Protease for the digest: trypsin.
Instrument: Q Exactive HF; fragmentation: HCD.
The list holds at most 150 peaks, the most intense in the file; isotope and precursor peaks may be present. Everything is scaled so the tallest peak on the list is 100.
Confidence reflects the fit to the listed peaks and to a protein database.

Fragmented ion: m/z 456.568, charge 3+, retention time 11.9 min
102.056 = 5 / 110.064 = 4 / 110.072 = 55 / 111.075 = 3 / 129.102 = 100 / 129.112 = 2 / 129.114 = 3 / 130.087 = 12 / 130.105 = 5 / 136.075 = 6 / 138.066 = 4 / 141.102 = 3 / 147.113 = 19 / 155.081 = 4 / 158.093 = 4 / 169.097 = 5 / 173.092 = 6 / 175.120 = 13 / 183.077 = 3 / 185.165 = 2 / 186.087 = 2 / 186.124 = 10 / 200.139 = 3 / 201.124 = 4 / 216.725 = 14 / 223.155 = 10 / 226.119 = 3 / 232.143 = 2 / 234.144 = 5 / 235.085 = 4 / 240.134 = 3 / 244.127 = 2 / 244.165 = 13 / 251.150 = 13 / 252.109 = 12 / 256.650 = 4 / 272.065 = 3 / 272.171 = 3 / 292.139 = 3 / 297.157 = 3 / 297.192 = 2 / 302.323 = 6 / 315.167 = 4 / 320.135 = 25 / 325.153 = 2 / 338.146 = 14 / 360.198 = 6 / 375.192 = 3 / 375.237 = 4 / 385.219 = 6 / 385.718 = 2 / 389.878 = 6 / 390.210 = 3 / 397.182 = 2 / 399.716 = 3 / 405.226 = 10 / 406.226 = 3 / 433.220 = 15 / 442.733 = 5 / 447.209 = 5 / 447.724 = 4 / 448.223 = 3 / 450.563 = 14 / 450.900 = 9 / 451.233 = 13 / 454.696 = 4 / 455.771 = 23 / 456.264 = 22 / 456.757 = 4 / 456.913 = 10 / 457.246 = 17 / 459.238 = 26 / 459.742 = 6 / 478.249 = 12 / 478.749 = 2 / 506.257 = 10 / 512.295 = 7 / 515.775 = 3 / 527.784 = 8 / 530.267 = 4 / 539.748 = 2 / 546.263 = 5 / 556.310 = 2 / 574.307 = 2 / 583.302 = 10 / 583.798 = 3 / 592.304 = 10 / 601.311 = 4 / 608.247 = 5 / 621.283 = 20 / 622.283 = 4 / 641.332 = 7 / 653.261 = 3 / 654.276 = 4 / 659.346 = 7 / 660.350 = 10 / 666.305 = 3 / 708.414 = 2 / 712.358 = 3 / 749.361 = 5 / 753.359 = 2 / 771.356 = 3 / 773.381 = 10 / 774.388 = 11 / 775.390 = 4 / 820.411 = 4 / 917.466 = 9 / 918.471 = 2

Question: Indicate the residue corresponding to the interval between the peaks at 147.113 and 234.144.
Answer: The step is 87.031; serine (S) has residue mass 87.032 and matches it.

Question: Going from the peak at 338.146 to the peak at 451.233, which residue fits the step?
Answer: Gap 113.087: leucine or isoleucine (L/I), residue mass 113.084.

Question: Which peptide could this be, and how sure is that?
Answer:
* EAHIPAKDGNTSK 0.99

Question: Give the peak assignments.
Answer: 102.056 (a1), 110.072 (imm. H), 111.075 (imm. H isotope), 129.102 (y1-H2O), 130.087 (y1-NH3), 147.113 (y1), 173.092 (a2), 183.077 (b2-H2O), 226.119 (b4²⁺), 234.144 (y2), 297.192 (internal PAK), 320.135 (b3-H2O), 338.146 (b3), 375.192 (y7²⁺), 389.878 (y11³⁺), 390.210 (y11³⁺ isotope), 433.220 (b4-H2O), 450.563 (p-H2O³⁺), 450.900 (p-H2O³⁺ isotope), 451.233 (b4), 459.238 (y9²⁺), 459.742 (y9²⁺ isotope), 506.257 (y5), 515.775 (y10²⁺), 530.267 (b5-H2O), 601.311 (b6-H2O), 621.283 (y6), 622.283 (y6 isotope), 820.411 (y8), 917.466 (y9), 918.471 (y9 isotope)
Looks chimeric with: GKEVADKEHSLR (3+, m/z 456.91): 175.120 (y1), 186.124 (b2), 315.167 (b3), 375.237 (y3), 512.295 (y4), 641.332 (y5)